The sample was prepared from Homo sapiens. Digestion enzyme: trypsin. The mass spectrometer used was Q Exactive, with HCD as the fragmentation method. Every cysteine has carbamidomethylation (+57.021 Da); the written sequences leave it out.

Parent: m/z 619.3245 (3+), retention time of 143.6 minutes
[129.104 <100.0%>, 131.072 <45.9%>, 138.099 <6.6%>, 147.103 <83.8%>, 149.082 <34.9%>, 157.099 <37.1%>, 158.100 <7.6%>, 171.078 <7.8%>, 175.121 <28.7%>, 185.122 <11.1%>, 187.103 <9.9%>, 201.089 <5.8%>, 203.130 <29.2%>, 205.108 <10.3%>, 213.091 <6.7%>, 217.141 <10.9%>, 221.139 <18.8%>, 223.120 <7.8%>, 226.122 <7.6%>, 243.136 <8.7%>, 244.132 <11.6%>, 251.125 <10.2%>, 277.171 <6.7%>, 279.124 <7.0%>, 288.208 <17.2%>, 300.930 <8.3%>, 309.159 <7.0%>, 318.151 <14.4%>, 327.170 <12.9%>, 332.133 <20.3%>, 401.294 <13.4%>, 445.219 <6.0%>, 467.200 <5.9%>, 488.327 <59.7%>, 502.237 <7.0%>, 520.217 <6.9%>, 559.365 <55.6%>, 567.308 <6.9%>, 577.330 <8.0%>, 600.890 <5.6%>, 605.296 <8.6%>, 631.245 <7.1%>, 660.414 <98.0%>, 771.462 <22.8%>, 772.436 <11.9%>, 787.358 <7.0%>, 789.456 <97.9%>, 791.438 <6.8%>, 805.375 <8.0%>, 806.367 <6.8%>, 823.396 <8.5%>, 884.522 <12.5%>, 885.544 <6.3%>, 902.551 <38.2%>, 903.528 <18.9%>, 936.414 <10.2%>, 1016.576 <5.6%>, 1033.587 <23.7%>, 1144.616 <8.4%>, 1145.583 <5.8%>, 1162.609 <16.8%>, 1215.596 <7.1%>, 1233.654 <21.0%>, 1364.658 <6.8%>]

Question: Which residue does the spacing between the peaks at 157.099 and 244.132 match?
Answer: The gap equals 87.033 and corresponds to serine (S), which has a residue mass of 87.032.

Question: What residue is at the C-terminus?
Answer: The residue is arginine (R).

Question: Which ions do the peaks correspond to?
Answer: y1 +R 175.121 | y2 +L 288.208 | y3 +I 401.294 | y4 +S 488.327 | y5 +A 559.365 | y6 +T 660.414 | y7 +E 789.456 | y8 +L 902.551 | y9 +M 1033.587 | y11 +AE 1233.654 | b2 +GV 157.099 | b3 +S 244.132 | y7-NH3 772.436 | y8-H2O 884.522 | y10-H2O 1144.616 | b3-H2O 226.122 | b4-H2O 327.170 | b8-H2O 805.375 | b9-H2O 936.414 | a2 129.104 | int(AE) 201.089 | int(LE) 243.136 | int(MAE) 332.133 | int(AEML) 445.219 | int(STFM) 467.200

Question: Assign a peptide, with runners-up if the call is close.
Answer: GVSTFMAEMLETASILR
How sure: 0.99